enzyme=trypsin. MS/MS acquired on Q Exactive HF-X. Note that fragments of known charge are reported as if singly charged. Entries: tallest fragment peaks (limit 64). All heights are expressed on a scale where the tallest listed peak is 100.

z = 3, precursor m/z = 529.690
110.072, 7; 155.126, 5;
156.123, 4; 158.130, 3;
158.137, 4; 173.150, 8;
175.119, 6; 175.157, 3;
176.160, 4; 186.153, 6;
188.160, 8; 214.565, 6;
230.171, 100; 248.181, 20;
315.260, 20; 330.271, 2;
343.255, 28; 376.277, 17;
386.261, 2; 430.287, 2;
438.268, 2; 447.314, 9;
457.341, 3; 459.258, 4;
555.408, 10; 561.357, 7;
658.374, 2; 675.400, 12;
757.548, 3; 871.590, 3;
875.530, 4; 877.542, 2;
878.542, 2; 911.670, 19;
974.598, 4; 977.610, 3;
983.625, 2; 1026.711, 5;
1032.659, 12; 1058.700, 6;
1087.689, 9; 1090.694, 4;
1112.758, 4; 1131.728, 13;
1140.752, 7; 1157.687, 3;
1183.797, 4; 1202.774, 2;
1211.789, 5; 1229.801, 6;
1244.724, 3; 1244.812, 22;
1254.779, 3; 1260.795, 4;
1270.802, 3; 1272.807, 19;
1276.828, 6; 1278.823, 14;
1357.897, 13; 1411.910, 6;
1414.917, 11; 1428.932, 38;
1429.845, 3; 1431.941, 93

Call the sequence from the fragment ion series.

The precursor ion at m/z 529.690 carries charge 3+, so its neutral mass is 1586.048 Da.

y series, reading in from the C-terminus, initial value water plus a proton (19.018):
y1 376.277: +357.259 = K(+229.16)
y2 447.314: +71.037 = A
y3 561.357: +114.043 = N
y4 675.400: +114.043 = N
y5 1032.659: +357.259 = K(+229.16)
y6 1131.728: +99.069 = V
y7 1244.812: +113.084 = L/I
How far from the last y ion to MH+? 342.24 = L/I with the terminal +229.16

b fragments, read from the N-terminus, starting with one proton (1.007):
b1 343.255: +342.248 = L/I with the terminal +229.16
b3 555.408: +212.153 = possibly L/I + V
b5 1026.711: +471.303 = possibly K(+229.16) + N
b6 1140.752: +114.041 = N
b7 1211.789: +71.037 = A
Mass difference, last b ion to MH+ minus H2O: 357.26 = K(+229.16)

Peptide: (+229.16)-IIVK(+229.16)NNAK(+229.16) | calculated mass: 1586.049 Da. The steps do not tell L from I, so the letters chosen there are not shown by the ladders.

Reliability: 0.99
Assigned peaks: 376.277 = y1 | 447.314 = y2 | 561.357 = y3 | 675.400 = y4 | 1032.659 = y5 | 1131.728 = y6 | 1244.812 = y7 | 343.255 = b1 | 555.408 = b3 | 1026.711 = b5 | 1140.752 = b6 | 1211.789 = b7 | 430.287 = y2-NH3 | 658.374 = y4-NH3 | 315.260 = a1 | 1112.758 = a6 | 1183.797 = a7 | 230.171 = whole tag